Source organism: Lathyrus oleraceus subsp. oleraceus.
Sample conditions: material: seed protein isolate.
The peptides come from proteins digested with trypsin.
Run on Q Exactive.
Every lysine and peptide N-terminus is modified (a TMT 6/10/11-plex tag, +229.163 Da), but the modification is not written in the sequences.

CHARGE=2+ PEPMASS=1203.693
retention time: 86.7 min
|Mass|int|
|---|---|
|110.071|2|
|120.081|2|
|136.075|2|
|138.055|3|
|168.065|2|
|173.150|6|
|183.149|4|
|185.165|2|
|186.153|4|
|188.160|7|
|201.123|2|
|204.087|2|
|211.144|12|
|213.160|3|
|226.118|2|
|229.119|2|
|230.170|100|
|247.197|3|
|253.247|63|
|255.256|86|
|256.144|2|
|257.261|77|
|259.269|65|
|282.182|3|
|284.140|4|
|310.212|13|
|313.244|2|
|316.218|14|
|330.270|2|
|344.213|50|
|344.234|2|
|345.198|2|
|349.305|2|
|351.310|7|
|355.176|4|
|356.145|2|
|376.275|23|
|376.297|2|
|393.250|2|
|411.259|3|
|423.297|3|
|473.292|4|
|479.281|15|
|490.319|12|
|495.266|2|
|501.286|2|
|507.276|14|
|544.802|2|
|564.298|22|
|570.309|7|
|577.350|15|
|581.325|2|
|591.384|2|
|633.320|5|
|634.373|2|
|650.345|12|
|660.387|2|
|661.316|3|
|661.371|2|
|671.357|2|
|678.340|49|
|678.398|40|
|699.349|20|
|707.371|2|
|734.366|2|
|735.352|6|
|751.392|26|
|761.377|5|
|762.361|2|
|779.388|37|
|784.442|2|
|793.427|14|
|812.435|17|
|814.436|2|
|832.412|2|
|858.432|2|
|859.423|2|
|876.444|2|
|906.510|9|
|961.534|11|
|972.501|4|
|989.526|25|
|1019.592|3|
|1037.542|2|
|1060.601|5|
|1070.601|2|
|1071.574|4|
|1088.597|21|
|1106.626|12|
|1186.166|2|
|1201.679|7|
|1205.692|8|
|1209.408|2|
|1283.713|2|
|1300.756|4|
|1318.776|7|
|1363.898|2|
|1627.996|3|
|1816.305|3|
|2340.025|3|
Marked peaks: Y immonium = 136.075, PL-CO internal = 183.149, LV-CO internal = 185.165, SL internal = 201.123, PL internal = 211.144, LV internal = 213.160, LD internal = 229.119, whole tag = 230.170, PLV internal = 310.212, a1 = 316.218, b1 = 344.213, y1 = 376.275, TPLV internal = 411.259, PLVI internal = 423.297, y2-NH3 = 473.292, a2 = 479.281, y2 = 490.319, b2 = 507.276, b3 = 564.298, y3 = 577.350, a4 = 650.345, y4-H2O = 660.387, b4-NH3 = 661.316, y4-NH3 = 661.371, b4 = 678.340, y4 = 678.398, a5 = 751.392, b5-H2O = 761.377, b5-NH3 = 762.361, b5 = 779.388, y5 = 793.427, b6-H2O = 858.432, b6-NH3 = 859.423, b6 = 876.444, y6 = 906.510, a7 = 961.534, b7-NH3 = 972.501, b7 = 989.526, y7 = 1019.592, a8 = 1060.601, b8-NH3 = 1071.574, b8 = 1088.597, y8 = 1106.626, b9 = 1201.679, y9 = 1205.692, b10-NH3 = 1283.713, b10 = 1300.756, y10 = 1318.776, y13 = 1627.996
Peptide candidates:
1) NYGNTPLVIVSLLDTSNK (0.99)
Molecular formula: C102[13C]8H182N24[15N]2O33
Monoisotopic mass: 2405.3572 Da
Cleavages seen: 17 of 17
From protein: Cupin type-1 domain-containing protein (KIW84_032049, A0A9D4XTC5)
Location: 159-176
Observed mass: 2405.371 Da
Cleavage: one end was not made by the enzyme